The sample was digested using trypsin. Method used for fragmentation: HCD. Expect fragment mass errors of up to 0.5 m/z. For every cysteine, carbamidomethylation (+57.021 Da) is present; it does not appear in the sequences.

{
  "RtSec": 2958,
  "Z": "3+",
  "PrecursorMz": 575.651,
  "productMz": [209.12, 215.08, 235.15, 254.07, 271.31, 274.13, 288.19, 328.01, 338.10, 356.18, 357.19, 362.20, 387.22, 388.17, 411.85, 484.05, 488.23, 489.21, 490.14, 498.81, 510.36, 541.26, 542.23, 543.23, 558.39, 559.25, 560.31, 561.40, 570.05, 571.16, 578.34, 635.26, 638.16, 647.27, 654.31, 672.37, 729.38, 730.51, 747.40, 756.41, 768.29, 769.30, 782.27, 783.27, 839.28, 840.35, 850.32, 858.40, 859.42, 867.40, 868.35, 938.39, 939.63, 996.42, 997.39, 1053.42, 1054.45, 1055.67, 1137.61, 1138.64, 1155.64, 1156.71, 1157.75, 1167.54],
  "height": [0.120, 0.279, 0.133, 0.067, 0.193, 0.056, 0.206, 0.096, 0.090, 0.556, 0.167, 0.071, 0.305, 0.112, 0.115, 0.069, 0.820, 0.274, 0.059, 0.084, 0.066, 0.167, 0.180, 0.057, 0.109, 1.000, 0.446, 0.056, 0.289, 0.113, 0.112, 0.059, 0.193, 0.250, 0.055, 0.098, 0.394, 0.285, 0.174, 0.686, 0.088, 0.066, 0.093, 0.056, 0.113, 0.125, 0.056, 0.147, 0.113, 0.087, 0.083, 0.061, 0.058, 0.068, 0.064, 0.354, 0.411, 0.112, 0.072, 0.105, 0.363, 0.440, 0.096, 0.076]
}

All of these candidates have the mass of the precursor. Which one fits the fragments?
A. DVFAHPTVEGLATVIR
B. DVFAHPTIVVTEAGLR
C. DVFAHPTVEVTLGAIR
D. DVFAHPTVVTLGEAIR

(A)

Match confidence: very strong, 99%
Ion assignments:
- 288.19: y_2
- 387.22: y_3
- 488.23: y_4
- 559.25: y_5
- 672.37: y_6
- 729.38: y_7
- 858.40: y_8
- 1155.64: y_11
- 578.34: y_11^2+
- 647.27: y_12^2+
- 756.41: y_14^2+
- 215.08: b_2
- 362.20: b_3
- 768.29: b_7
- 867.40: b_8
- 996.42: b_9
- 498.81: b_9^2+
- 1053.42: b_10
- 541.26: y_5-H2O
- 654.31: y_6-H2O
- 1137.61: y_11-H2O
- 542.23: y_5-NH3 or a_5
- 388.17: y_3 isotope
- 489.21: y_4 isotope
- 560.31: y_5 isotope